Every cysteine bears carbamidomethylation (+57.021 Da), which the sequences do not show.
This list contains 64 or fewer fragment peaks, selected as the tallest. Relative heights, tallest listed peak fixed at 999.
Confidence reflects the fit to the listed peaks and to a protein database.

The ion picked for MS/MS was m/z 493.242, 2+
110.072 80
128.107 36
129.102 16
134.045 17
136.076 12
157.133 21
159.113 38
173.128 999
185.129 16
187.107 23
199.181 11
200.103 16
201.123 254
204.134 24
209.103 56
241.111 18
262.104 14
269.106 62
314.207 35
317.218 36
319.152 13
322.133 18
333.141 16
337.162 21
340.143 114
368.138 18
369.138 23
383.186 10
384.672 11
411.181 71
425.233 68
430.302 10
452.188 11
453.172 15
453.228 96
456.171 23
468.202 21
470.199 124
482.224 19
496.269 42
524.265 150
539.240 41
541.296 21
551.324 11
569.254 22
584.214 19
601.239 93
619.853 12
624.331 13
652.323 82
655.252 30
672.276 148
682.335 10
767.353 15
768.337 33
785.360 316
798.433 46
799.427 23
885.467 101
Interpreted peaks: {"110.072": "immonium H", "134.045": "y1", "157.133": "int(LA-28)", "173.128": "a2", "185.129": "int(LA)", "200.103": "int(AQ)", "201.123": "b2", "209.103": "int(HA)", "241.111": "int(MH-28)", "262.104": "y2", "269.106": "int(MH)", "314.207": "b3", "333.141": "y3", "337.162": "int(HAQ)", "340.143": "int(AMH)", "384.672": "y7-17(2+)", "411.181": "int(AMHA)", "452.188": "y4-18", "453.172": "y4-17", "453.228": "int(LAMH)", "468.202": "int(MHAQ)", "470.199": "y4", "584.214": "y5-17", "601.239": "y5", "655.252": "y6-17", "672.276": "y6", "767.353": "y7-18", "768.337": "y7-17", "785.360": "y7"}
Top candidate: SILAMHAQD - high, 99%
Formula: C41H68N12O14S
Calculated monoisotopic mass: 984.4699 Da
Share of listed intensity explained: 74%
Bonds covered: 7 of 8
Observed mass: 984.469 Da
Residues the ladder does not order: S1-I2

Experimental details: Origin (species): Homo sapiens. These are HCD spectra.